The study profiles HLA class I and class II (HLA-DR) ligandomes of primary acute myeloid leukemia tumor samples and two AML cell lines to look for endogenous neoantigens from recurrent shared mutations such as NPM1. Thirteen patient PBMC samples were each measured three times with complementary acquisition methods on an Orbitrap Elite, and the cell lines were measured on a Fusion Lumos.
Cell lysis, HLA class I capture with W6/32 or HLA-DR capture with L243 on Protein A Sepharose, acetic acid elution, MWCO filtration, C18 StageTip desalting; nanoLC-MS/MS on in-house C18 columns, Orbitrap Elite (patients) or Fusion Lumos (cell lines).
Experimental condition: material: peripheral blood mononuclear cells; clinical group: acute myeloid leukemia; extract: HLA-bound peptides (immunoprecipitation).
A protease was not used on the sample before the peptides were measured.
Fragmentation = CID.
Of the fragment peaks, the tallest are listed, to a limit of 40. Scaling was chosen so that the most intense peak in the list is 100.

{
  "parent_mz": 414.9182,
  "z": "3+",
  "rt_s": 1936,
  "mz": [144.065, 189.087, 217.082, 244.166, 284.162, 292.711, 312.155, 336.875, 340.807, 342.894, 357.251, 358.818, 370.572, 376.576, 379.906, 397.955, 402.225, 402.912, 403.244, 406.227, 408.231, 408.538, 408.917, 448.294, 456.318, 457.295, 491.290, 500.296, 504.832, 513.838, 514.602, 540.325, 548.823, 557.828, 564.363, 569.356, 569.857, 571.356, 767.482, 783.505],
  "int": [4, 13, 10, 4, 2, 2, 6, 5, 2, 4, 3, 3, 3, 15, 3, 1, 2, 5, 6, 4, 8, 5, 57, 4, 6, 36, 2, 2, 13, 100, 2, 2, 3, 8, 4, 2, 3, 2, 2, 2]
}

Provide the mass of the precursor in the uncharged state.
1241.733 Da; that is (m/z − 1.00728) times 3.

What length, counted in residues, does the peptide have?
A total of 11 residues.

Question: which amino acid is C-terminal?
The residue is lysine (K).

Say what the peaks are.
244.17: y2, 357.25: y3, 456.32: y4, 292.71: y5^2, 457.30: y8^2, 513.84: y9^2, 342.89: y9^3, 564.36: y10^2, 376.58: y10^3, 217.08: b2, 500.30: b9^2, 548.82: b10^2, 448.29: y8-H2O^2, 504.83: y9-H2O^2, 312.16: b3-H2O, 491.29: b9-H2O^2, 189.09: a2, 408.92: precursor-H2O^3

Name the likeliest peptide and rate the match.
DTISNKKVLPK
Match confidence: confident